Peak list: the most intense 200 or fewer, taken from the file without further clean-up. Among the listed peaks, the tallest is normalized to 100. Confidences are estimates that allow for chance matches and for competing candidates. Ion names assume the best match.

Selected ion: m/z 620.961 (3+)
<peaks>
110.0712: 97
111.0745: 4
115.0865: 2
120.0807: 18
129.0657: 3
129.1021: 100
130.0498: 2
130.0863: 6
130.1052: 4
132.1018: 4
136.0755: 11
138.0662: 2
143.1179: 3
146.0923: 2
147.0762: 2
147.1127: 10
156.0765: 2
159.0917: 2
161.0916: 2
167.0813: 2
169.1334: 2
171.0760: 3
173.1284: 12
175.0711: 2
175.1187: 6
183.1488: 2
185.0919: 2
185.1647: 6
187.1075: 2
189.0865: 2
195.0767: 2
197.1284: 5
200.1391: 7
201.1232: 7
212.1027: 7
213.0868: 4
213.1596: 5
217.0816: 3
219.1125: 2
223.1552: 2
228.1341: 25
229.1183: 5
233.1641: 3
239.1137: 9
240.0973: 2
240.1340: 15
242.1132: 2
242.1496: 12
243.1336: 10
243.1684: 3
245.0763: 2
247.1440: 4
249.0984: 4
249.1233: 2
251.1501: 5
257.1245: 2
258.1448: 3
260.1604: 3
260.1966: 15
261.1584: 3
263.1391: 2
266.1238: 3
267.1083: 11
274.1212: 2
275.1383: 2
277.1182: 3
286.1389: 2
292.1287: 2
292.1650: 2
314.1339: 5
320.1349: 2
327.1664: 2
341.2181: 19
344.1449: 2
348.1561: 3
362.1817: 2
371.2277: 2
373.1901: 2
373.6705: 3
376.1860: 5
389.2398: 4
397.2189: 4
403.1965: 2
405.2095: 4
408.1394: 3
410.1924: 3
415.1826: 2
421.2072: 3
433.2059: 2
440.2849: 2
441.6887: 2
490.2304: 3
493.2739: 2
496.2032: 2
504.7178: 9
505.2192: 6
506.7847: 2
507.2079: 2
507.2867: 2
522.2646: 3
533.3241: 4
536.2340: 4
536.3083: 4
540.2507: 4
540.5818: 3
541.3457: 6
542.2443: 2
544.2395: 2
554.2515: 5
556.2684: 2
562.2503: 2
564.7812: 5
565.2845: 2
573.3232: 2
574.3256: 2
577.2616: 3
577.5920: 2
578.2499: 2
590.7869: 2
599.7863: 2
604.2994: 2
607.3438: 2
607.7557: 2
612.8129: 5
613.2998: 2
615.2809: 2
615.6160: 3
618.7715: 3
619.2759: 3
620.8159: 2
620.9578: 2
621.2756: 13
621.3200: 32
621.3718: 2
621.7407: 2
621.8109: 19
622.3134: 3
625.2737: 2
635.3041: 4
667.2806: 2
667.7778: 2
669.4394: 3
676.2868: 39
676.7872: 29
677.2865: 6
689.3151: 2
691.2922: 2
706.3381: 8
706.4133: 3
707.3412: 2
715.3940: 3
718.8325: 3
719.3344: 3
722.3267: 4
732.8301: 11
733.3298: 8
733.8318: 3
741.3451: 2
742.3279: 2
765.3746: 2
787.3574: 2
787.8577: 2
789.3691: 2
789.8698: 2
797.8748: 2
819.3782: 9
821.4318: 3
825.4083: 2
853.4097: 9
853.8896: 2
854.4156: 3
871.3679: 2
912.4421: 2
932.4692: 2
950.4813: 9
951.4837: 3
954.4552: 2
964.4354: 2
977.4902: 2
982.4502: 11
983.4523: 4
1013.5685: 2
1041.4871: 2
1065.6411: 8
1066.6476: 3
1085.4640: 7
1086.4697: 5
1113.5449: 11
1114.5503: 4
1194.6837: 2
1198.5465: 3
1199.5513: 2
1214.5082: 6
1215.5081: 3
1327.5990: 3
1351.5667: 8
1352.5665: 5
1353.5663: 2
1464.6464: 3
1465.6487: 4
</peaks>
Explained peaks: imm(H) at 110.0712 | imm(H) iso1 at 111.0745 | imm(F) at 120.0807 | y1 at 132.1018 | a2 at 239.1137 | y2-H2O at 242.1496 | y2-NH3 at 243.1336 | y4-NH3^2+ at 247.1440 | b2-H2O at 249.0984 | y2 at 260.1604 | b2 at 267.1083 | b3-H2O at 320.1349 | int. DVE at 344.1449 | b6^2+ at 373.6705 | y3 at 397.2189 | y4-NH3 at 493.2739 | b8-NH3^2+ at 496.2032 | b8^2+ at 504.7178 | b8^2+ iso1 at 505.2192 | b9^2+ at 554.2515 | b5-H2O at 613.2998 | parent-NH3^3+ at 615.2809 | parent-NH3^3+ iso1 at 615.6160 | b10^2+ at 618.7715 | b10^2+ iso1 at 619.2759 | parent^3+ at 620.9578 | b11-H2O^2+ at 667.2806 | b11-H2O^2+ iso1 at 667.7778 | b11^2+ at 676.2868 | b11^2+ iso1 at 676.7872 | b11^2+ iso2 at 677.2865 | b12^2+ at 732.8301 | b12^2+ iso1 at 733.3298 | b12^2+ iso2 at 733.8318 | y13-NH3^2+ at 789.3691 | y13-NH3^2+ iso1 at 789.8698 | y14-NH3^2+ at 853.8896 | b11 at 1351.5667 | b11 iso1 at 1352.5665 | b11 iso2 at 1353.5663 | b12 at 1464.6464 | b12 iso1 at 1465.6487
Peptide call: HEAHRDFDVEDLHQL (confidence 0.99)
Modified residues: none | Formula: C80H117N25O27 | Calculated mass: 1859.8551 Da | Cleavages seen: 9 of 14 | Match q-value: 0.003 | Source protein: Regulator of G-protein signaling 9-binding protein (RGS9BP, Q8MJG0) | Location: 136-150 | Precursor neutral mass: 1859.861 Da | Specificity: one end was not made by the enzyme

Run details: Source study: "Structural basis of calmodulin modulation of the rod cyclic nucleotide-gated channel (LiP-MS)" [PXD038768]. The specimen is from Bos taurus. Rod outer segments in LiP buffer, calmodulin titration, 5 min proteinase K or water, boiled, deoxycholate, TCEP/iodoacetamide, trypsin/Lys-C, C18 cleanup; Easy-nLC 1200 C18 120 min gradient, Orbitrap Exploris 480, 41-window DIA; pooled DDA for library. Protease for the digest: trypsin. Data were collected with HCD fragmentation on Orbitrap Exploris 480.